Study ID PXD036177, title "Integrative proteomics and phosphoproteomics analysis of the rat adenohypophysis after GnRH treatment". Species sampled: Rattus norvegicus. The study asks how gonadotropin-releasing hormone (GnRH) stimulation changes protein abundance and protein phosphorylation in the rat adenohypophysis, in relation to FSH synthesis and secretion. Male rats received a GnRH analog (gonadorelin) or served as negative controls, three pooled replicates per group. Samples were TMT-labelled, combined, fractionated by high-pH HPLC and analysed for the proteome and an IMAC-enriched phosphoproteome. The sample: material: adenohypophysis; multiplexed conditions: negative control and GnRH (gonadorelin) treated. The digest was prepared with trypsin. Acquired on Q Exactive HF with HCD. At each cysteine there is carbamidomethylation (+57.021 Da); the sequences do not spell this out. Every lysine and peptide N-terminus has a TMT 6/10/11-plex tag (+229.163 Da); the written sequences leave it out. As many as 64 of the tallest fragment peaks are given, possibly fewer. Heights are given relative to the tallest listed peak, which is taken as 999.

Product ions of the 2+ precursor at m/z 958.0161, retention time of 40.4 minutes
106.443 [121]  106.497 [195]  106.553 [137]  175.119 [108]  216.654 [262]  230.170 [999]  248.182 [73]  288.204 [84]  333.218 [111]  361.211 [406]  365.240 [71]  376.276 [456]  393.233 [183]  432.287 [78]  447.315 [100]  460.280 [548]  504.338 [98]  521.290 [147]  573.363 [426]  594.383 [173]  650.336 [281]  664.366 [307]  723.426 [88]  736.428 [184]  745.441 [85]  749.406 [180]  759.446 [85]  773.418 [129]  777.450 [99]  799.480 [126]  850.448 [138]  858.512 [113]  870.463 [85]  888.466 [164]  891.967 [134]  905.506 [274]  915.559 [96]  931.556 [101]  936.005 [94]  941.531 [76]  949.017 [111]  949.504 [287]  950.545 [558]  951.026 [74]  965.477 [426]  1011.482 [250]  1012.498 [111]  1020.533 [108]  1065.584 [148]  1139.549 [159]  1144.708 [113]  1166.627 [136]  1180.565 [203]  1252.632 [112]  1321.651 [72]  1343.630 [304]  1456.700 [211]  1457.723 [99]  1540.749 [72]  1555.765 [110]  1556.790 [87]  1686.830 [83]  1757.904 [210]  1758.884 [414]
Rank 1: YQEVTN[+0.9840]NLEFAK (confident)
PTMs: deamidation on N6
Chemical formula: C81[13C]8H137N17[15N]2O27
Monoisotopic mass: 1914.0140 Da
Mass error: +1.9 ppm
Share of listed intensity explained: 38%
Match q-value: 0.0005
Measured neutral mass: 1914.018 Da
Residues whose order the peaks leave open: N7-L8
Peak assignments: {"whole tag": 230.170, "a1+": 365.240, "y1+": 376.276, "b1+": 393.233, "y2+": 447.315, "b2+": 521.290, "y3+": 594.383, "b3+": 650.336, "y4+": 723.426, "b4+": 749.406, "b5+": 850.448, "prec-H2O++": 949.017, "prec-NH3++": 949.504, "y6+": 950.545, "b6+": 965.477, "y7+": 1065.584, "y8+": 1166.627, "b9+": 1321.651}